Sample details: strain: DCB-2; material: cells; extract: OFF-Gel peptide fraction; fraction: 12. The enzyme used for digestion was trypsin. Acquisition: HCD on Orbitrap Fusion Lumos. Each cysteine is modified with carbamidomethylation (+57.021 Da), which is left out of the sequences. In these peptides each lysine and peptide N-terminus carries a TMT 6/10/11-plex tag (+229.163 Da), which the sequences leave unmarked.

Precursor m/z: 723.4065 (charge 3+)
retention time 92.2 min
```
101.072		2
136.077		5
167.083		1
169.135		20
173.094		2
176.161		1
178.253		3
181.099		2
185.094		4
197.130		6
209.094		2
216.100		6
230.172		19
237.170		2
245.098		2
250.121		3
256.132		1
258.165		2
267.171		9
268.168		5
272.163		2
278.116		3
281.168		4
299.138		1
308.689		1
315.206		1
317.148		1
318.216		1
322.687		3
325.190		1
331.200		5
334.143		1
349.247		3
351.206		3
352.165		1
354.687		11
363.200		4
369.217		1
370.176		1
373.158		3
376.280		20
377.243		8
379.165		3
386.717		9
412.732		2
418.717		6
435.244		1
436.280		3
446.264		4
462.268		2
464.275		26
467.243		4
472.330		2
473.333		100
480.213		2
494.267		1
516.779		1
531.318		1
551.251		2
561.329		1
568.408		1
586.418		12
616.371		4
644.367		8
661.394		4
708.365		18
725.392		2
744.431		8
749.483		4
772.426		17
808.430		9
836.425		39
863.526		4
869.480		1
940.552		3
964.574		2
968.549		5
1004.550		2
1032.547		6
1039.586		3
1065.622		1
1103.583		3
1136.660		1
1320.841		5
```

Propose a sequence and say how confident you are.
FSPM[+15.9949]QPVATTNYLPK (prob. 0.99)

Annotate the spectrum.
imm. Q at 101.072, imm. Y at 136.077, int(SP-H2O) at 167.083, int(PV-CO) at 169.135, int(AT) at 173.094, int(SP) at 185.094, int(PV) at 197.130, int(TN) at 216.100, tag ion at 230.172, y2^2 at 237.170, int(PM[+15.9949]) at 245.098, int(NY-CO) at 250.121, int(PVA) at 268.168, int(VAT) at 272.163, int(NY) at 278.116, int(TTN-H2O) at 299.138, int(TTN) at 317.148, int(QPV) at 325.190, a1 at 349.247, int(PVAT) at 369.217, int(PM[+15.9949]Q) at 373.158, y1 at 376.280, b1 at 377.243, int(TNY) at 379.165, a2 at 436.280, b2-H2O at 446.264, b2 at 464.275, y2 at 473.333, int(TTNY) at 480.213, b3 at 561.329, y3-H2O at 568.408, y3 at 586.418, b4-CH4SO at 644.367, b4 at 708.365, y4 at 749.483, b5-CH4SO at 772.426, a5 at 808.430, b5 at 836.425, y5 at 863.526, b6-CH4SO at 869.480, y6 at 964.574, b7-CH4SO at 968.549, a7 at 1004.550, b7 at 1032.547, b8-CH4SO at 1039.586, y7 at 1065.622, b8 at 1103.583, y8 at 1136.660

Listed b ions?
b1, b2, b3, b4, b5, b7 and b8.

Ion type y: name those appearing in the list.
y1, y2, y3, y4, y5, y6, y7 and y8.